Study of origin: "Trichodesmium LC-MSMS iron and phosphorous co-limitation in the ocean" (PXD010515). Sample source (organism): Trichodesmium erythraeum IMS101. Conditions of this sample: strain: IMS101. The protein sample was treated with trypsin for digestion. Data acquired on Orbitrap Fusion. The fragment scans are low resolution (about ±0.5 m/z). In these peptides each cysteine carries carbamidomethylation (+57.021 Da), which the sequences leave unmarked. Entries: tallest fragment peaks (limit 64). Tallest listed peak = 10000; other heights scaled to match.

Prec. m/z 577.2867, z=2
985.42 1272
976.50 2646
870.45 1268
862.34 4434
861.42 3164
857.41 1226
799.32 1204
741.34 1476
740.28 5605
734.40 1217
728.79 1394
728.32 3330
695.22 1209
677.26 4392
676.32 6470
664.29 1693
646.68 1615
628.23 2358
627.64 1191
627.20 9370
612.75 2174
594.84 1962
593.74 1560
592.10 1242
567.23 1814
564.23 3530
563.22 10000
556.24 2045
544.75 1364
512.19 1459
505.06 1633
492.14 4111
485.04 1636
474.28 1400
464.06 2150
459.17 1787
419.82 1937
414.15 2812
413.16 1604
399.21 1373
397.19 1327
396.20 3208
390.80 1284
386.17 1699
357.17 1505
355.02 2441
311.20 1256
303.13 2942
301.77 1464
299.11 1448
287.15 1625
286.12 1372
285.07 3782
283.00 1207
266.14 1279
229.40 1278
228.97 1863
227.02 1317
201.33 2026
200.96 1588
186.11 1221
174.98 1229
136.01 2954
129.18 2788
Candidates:
- LDGQIAYM(+15.99)AR: 99%
Modified residues: oxidation on M8
Elemental formula: C49H80N14O16S
Cleavages seen: 5 of 9
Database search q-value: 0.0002
Observed mass: 1152.559 Da
Order not fixed by the main ion series: L1-D2, G3-Q4, Y7-A9
Fragment ions:
y_1+	174.98
y_4+	556.24
y_5+	627.20
y_6+	740.28
b_2+	228.97
b_4+	414.15
b_4-H2O+	396.20
a_2+	200.96
a_4+	386.17
imm. Y	136.01
y_6+ M+1	741.34